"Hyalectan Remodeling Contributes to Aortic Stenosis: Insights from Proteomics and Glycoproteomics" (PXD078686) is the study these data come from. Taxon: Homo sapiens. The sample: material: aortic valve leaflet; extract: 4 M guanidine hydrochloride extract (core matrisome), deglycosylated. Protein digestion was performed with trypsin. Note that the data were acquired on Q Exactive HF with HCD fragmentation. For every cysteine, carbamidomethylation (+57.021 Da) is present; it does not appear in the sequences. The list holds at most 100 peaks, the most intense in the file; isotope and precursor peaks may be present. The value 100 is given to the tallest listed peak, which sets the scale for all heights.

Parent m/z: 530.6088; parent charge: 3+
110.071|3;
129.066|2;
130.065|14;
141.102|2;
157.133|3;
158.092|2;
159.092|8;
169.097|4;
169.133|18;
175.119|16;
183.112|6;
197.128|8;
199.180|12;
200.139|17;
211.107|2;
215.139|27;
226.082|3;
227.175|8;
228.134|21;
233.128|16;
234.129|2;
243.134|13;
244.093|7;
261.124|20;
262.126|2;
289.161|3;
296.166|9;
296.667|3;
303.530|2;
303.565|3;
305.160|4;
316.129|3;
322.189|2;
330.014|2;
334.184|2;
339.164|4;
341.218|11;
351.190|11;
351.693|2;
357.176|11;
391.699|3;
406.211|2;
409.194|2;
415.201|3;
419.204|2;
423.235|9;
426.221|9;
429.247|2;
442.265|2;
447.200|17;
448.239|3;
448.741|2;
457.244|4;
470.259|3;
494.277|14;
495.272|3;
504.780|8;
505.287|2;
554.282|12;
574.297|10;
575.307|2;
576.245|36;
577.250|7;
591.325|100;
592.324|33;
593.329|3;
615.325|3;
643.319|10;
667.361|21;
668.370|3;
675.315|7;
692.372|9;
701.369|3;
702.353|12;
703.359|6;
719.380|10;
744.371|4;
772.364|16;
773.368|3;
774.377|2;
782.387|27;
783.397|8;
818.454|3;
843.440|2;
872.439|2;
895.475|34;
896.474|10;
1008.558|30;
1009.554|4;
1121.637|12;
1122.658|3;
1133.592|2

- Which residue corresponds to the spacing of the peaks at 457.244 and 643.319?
  A residue mass of 186.079, that of tryptophan (W), matches the observed gap of 186.075.

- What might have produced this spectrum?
  * PVPYWEVQPATFR [0.99]

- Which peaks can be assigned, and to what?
  175.119 is y1, 322.189 is y2, 423.235 is y3, 494.277 is y4, 591.325 is y5, 296.166 is y5 2+, 719.380 is y6, 818.454 is y7, 197.128 is b2, 457.244 is b4, 643.319 is b5, 772.364 is b6, 158.092 is y1-NH3, 305.160 is y2-NH3, 406.211 is y3-NH3, 574.297 is y5-NH3, 701.369 is y6-H2O, 702.353 is y6-NH3, 351.190 is y6-H2O 2+, 169.133 is a2, 429.247 is a4, 615.325 is a5, 744.371 is a6, 339.164 is int. EVQ-H2O, 357.176 is int. EVQ, 447.200 is int. PYW, 576.245 is int. PYWE, 675.315 is int. PYWEV, 159.092 is imm W, 296.667 is y5 2+ iso1, 351.693 is y6-H2O 2+ iso1, 577.250 is int. PYWE iso1, 592.324 is y5 iso1, 593.329 is y5 iso2, 703.359 is y6-NH3 iso1, 773.368 is b6 iso1, 774.377 is b6 iso2

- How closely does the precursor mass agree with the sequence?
  The m/z should be 530.6085 in theory, so the error is +0.5 ppm.

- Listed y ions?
  y1, y2, y3, y4, y5, y6 and y7.

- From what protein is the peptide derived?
  Biglycan (BGN, P21810), residues 341 to 353.